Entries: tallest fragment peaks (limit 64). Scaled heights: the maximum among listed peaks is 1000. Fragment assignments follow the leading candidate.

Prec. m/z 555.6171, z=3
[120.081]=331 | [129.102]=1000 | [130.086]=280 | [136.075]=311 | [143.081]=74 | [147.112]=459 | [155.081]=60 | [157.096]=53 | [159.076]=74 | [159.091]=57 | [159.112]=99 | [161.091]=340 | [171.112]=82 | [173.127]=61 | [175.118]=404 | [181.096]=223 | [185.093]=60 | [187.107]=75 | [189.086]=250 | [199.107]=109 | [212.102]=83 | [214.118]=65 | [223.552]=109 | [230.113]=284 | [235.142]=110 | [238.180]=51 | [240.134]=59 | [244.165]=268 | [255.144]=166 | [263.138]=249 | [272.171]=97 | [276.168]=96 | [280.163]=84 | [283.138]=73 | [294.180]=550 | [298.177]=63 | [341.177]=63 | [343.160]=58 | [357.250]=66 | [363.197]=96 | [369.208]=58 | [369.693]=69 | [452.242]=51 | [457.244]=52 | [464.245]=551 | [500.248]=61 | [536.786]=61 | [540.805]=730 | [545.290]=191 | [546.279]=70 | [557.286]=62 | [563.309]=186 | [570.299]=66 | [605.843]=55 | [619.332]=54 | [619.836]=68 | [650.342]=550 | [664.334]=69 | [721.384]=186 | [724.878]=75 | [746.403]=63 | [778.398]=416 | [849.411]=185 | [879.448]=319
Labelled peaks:
175.118,y1
276.168,y2
363.197,y3
464.245,y4
563.309,y5
650.342,y6
721.384,y7
778.398,y8
879.448,y9
189.086,b2
557.286,b6
546.279,y5-NH3
161.091,a2
212.102,internal-TGA-H2O
230.113,internal-TGA
280.163,internal-PTV-H2O
298.177,internal-PTV
Assignment: TSPTVATQTGASVTSTR [confident, 99%]
PTMs: none
Formula: C67H117N21O28
Calculated mass: 1663.8377 Da
Intensity explained: 36%
Bonds covered: 11 of 16
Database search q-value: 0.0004
Source protein: Protein FAM117B (Fam117b, Q3U3E2)
Residues: 101-117

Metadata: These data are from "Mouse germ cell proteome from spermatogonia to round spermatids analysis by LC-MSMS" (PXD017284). The sample was sourced from Mus musculus. Sample conditions: material: male germ cells; fraction: fraction 3. Proteins were digested with trypsin. These are HCD spectra acquired on Q Exactive HF.